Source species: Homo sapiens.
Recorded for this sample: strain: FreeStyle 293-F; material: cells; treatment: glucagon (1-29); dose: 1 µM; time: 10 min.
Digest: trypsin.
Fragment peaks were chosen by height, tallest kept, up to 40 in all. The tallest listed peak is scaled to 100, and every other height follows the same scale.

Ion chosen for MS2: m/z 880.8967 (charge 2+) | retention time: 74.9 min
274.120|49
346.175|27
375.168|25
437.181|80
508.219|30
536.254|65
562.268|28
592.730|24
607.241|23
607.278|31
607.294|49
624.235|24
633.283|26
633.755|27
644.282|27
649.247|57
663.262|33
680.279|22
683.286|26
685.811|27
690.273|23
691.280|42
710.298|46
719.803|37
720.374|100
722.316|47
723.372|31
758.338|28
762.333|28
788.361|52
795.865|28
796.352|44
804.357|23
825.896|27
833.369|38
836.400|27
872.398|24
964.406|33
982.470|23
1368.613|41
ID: LC[Carbamidomethyl]YVALDFEQEMATA
Match confidence: confident, 99%
Modifications: carbamidomethylation on C2; Calculated mass: 1759.7797 Da; Precursor mass error: -0.5 ppm; Bond coverage: 7 of 14; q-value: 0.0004; Neutral mass: 1759.779 Da; Cleavage: one end was not made by the enzyme; Order not fixed by the main ion series: L1-C2, D7-F8, E9-E11, M12-A15
Peak annotations: {"274.120": "b2", "437.181": "b3", "536.254": "b4", "607.294": "b5", "720.374": "b6", "982.470": "b8", "1368.613": "b11", "375.168": "y4-18"}